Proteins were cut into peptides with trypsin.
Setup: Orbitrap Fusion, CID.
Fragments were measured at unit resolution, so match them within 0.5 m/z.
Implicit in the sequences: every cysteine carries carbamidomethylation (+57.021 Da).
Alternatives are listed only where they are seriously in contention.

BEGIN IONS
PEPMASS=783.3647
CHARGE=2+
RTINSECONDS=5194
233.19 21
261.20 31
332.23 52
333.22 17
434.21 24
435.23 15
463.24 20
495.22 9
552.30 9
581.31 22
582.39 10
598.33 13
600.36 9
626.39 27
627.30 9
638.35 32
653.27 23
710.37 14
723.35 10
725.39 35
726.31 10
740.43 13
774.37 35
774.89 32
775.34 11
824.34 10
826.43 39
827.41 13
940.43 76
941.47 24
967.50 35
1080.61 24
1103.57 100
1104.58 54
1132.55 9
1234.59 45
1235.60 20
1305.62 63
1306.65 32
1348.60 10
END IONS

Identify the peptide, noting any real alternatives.
FLAMYNTSGFTDAK
Conf.: near certain

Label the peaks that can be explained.
333.22 y3+ +DAK, 434.21 y4+ +T, 581.31 y5+ +F, 638.35 y6+ +G, 725.39 y7+ +S, 826.43 y8+ +T, 940.43 y9+ +N, 1103.57 y10+ +Y, 552.30 y10++, 1234.59 y11+ +M, 1305.62 y12+ +A, 653.27 y12++, 261.20 b2+ +FL, 332.23 b3+ +A, 463.24 b4+ +M, 626.39 b5+ +Y, 740.43 b6+ +N, 1132.55 b10+, 1348.60 b12+ +TD, 723.35 b6-NH3+, 824.34 b7-NH3+, 967.50 b9-H2O+, 233.19 a2+, 598.33 a5+, 774.37 precursor-H2O++, 582.39 y5+ 13C, 627.30 b5+ 13C, 726.31 y7+ 13C, 827.41 y8+ 13C, 941.47 y9+ 13C, 1104.58 y10+ 13C, 1235.60 y11+ 13C, 1306.65 y12+ 13C

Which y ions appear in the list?
y3, y4, y5, y6, y7, y8, y9, y10, y11 and y12.

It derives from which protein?
Enoyl reductase (ER) domain-containing protein (AB1Y20_017177, A0AB34ICU7), residues 327 to 340.